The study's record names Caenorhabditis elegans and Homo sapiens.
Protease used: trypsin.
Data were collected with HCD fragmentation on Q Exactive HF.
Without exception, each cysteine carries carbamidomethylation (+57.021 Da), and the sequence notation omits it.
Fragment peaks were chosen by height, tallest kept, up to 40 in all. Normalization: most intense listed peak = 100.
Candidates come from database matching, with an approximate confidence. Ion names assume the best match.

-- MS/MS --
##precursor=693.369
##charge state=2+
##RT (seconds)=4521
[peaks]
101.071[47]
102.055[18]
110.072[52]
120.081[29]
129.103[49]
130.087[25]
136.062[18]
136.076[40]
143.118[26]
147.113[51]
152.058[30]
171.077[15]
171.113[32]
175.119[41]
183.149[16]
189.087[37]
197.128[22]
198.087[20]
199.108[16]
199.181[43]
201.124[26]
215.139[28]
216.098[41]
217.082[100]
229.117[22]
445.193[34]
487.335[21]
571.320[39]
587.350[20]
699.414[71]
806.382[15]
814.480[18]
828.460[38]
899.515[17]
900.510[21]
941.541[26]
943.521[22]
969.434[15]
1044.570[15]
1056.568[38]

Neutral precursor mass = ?
1384.723 Da, found by subtracting 1.00728 from the m/z and multiplying the difference by 2.

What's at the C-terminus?
Lysine (K)

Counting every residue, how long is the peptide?
12 residues.

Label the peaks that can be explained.
  147.113 y1+
  487.335 y4+
  699.414 y6+
  828.460 y7+
  941.541 y8+
  1056.568 y9+
  217.082 b2+
  445.193 b4+
  129.103 y1-H2O+
  130.087 y1-NH3+
  189.087 a2+
  102.055 immonium E

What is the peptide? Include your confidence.
SEIDIEPDAIRK (confidence 0.99)

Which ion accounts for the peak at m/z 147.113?
That peak, m/z 147.113, is y1+: the last residue (K), charge 1+.

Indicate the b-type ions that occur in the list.
b2 and b4.